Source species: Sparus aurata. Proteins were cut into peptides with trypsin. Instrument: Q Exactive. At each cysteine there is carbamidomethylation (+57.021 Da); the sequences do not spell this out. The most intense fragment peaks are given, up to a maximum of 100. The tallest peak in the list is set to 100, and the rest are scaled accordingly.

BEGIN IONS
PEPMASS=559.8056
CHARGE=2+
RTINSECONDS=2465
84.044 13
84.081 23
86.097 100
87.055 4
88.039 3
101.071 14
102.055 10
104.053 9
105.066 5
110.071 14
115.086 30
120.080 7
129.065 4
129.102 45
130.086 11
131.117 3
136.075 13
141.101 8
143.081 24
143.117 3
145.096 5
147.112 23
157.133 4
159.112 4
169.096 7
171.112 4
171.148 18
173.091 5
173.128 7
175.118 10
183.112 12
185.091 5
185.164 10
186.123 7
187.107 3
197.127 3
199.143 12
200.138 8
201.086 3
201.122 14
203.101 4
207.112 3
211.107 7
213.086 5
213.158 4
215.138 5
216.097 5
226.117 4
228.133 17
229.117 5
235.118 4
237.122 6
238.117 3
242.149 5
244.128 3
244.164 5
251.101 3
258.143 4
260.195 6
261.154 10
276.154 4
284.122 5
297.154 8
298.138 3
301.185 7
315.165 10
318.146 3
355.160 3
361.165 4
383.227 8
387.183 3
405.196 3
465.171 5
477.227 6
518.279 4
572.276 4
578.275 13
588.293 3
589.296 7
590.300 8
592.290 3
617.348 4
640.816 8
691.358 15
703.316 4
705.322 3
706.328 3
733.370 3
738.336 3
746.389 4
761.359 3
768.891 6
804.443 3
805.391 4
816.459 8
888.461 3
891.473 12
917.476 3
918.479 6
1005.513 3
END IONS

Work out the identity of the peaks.
147.112 → y(1)
261.154 → y(2)
477.227 → y(4)
578.275 → y(5)
691.358 → y(6)
804.443 → y(7)
891.473 → y(8)
1005.513 → y(9)
228.133 → b(2)
315.165 → b(3)
129.102 → y(1)-H2O
130.086 → y(1)-NH3
244.128 → y(2)-NH3
211.107 → b(2)-NH3
297.154 → b(3)-H2O
298.138 → b(3)-NH3
200.138 → a(2)
84.044 → immonium E-H2O
84.081 → immonium K-NH3
86.097 → immonium L/I
87.055 → immonium N
102.055 → immonium E

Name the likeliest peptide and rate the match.
LNSLLTSENK (confident, 99%)

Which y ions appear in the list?
y1, y2, y4, y5, y6, y7, y8 and y9.